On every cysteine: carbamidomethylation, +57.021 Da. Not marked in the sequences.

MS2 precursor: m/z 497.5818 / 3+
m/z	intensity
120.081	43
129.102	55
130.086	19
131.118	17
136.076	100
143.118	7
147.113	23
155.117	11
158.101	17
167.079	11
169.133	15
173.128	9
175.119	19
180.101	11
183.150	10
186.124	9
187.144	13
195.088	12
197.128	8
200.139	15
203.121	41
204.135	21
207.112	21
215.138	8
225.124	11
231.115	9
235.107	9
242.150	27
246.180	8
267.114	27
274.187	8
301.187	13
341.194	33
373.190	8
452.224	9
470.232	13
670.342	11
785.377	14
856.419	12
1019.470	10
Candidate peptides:
1. IQMVYADSIEHGK 0.99
PTMs: none | Elemental formula: C65H103N17O21S | Monoisotopic mass: 1489.7235 Da | Error: +0.0 ppm | Intensity explained: 63% | Order not fixed by the main ion series: I1-Q2, S8-I9
Interpreted peaks: 147.113 y1, 204.135 y2, 341.194 y3, 470.232 y4, 670.342 y6, 785.377 y7, 856.419 y8, 1019.470 y9, 242.150 b2, 373.190 b3, 129.102 y1-H2O, 130.086 y1-NH3, 186.124 y2-H2O, 452.224 y4-H2O, 225.124 b2-NH3, 195.088 internal HG, 203.121 internal MV-CO, 207.112 internal YA-CO, 231.115 internal MV, 235.107 internal YA, 136.076 imm. Y

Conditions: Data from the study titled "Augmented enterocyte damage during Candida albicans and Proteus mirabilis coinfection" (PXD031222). The study covers Candida albicans and Proteus mirabilis HI4320. Conditions of this sample: strain: HI4320; medium: KBM cell culture medium; treatment: none (unconditioned medium); time: 5 h. Proteolytic enzyme: trypsin. Mass spectrometer: Q Exactive HF.